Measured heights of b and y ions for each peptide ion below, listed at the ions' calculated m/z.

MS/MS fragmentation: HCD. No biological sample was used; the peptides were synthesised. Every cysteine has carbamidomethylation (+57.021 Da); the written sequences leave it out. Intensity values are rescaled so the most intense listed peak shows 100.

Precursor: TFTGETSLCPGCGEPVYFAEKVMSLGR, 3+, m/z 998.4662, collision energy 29
175.119	2	y1
232.140	3	y2
249.123	15	b2
345.224	2	y3
350.171	4	b3
395.734	1	y7^2
407.193	2	b4
432.257	5	y4
495.774	1	y9^2
536.235	6	b5
563.297	7	y5
569.308	3	y10^2
637.283	3	b6
650.840	5	y11^2
662.365	6	y6
724.315	2	b7
748.900	15	y13^2
790.460	6	y7
813.421	2	y14^2
837.399	3	b8
841.932	6	y15^2
919.503	5	y8
921.948	5	y16^2
950.458	7	y17^2
990.540	10	y9
997.430	3	b9
998.985	100	y18^2
1079.000	38	y19^2
1135.542	7	y20^2
1137.609	8	y10
1179.058	9	y21^2
1229.582	9	y22^2
1294.103	2	y23^2
1300.672	8	y11
1322.614	5	y24^2
1373.138	4	y25^2
1399.740	1	y12
1496.793	22	y13
1682.857	3	y15
1996.962	2	y18

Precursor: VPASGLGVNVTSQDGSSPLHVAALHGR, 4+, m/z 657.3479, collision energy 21
197.128	2	b2
232.140	1	y2
268.166	2	b3
355.198	1	b4
369.199	1	y3
412.219	1	b5
430.746	1	y8^2
434.574	1	y13^3
472.916	1	y14^3
482.283	1	y4
515.602	13	y15^3
525.303	6	b6
535.815	9	y10^2
544.613	28	y16^3
553.320	2	y5
578.296	23	y17^3
579.331	12	y11^2
582.325	7	b7
611.318	6	y18^3
622.847	12	y12^2
624.358	3	y6
649.333	11	y19^3
651.357	91	y13^2
681.393	16	b8
701.363	1	y21^3
708.871	100	y14^2
723.426	2	y7
739.057	1	y22^3
758.065	1	y23^3
772.900	47	y15^2
795.436	38	b9
810.754	2	y25^3
816.416	76	y16^2
860.485	1	y8
866.940	44	y17^2
894.504	31	b10
916.474	3	y18^2
973.496	2	y19^2
995.552	15	b11
1070.622	1	y10
1082.584	4	b12

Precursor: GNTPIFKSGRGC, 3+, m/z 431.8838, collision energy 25
172.072	19	b2
332.663	20	y6^2
406.198	28	y7^2
449.193	9	y4
462.740	18	y8^2
511.266	100	y9^2
536.225	24	y5
561.790	50	y10^2
664.320	10	y6
811.388	22	y7

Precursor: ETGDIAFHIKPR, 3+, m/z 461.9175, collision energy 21
175.119	2	y1
231.098	4	b2
257.179	1	y4^2
272.172	9	y2
325.708	6	y5^2
399.243	23	y6^2
434.761	100	y7^2
491.303	50	y8^2
513.351	2	y4
548.817	14	y9^2
577.327	82	y10^2
627.851	8	y11^2

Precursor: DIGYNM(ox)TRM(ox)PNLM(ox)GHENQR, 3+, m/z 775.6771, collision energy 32
175.119	20	y1
229.118	76	b2
286.140	83	b3
303.178	12	y2
342.165	13	y5^2
370.675	15	y6^2
417.220	30	y3
500.735	17	y8^2
546.263	40	y4
606.283	18	y10^2
683.322	26	y5
740.343	100	y6
757.851	14	y12^2
808.375	15	y13^2
887.379	39	y7
938.914	20	y15^2
967.430	17	b8
1000.463	19	y8
1048.957	19	y17^2
1114.466	11	b9
1211.559	13	y10

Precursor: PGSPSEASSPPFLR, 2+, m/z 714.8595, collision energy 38
155.081	79	b2
175.119	37	y1
242.114	67	b3
288.203	7	y2
339.166	6	b4
426.198	5	b5
435.271	4	y3
532.324	17	y4
555.241	3	b6
594.306	9	y11^2
626.278	2	b7
629.377	100	y5
713.310	1	b8
716.409	48	y6
803.441	97	y7
874.478	96	y8
1003.521	44	y9
1090.553	65	y10
1187.605	67	y11
1274.638	10	y12
1331.659	24	y13

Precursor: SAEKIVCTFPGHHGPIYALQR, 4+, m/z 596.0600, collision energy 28
159.076	4	b2
175.119	2	y1
303.178	2	y2
314.687	1	b6^2
325.685	1	y5^2
394.702	2	b7^2
416.214	1	b4
416.262	2	y3
445.226	5	b8^2
449.242	12	y12^3
487.299	4	y4
498.265	2	y13^3
518.760	1	b9^2
527.793	4	y9^2
529.298	3	b5
540.265	3	b15^3
567.287	2	b10^2
577.959	3	b16^3
585.291	2	y15^3
595.797	46	b11^2
596.323	100	y10^2
624.833	4	y11^2
628.366	4	b6
632.314	1	b17^3
650.362	7	y5
673.360	80	y12^2
698.707	3	y18^3
732.856	3	b13^2
736.374	2	b20^3
741.721	7	y19^3
746.894	6	y13^2
761.367	1	b14^2
765.400	1	y20^3
788.397	4	b7
797.418	5	y14^2
860.499	3	y7
866.435	2	b16^2
877.433	5	y15^2
889.445	10	b8
917.520	4	y8
1036.513	2	b9
1054.579	2	y9

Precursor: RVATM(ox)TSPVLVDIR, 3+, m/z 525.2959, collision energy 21
175.119	3	y1
288.152	4	b5^2
288.203	4	y2
308.195	2	y5^2
338.676	7	b6^2
382.192	10	b7^2
403.230	8	y3
406.255	62	y7^2
428.262	1	b4
430.718	3	b8^2
449.771	5	y8^2
480.253	6	b9^2
502.298	21	y4
536.795	6	b10^2
575.297	11	b5
615.382	30	y5
676.345	11	b6
714.451	7	y6
763.377	46	b7
811.504	100	y7
898.536	3	y8
959.498	7	b9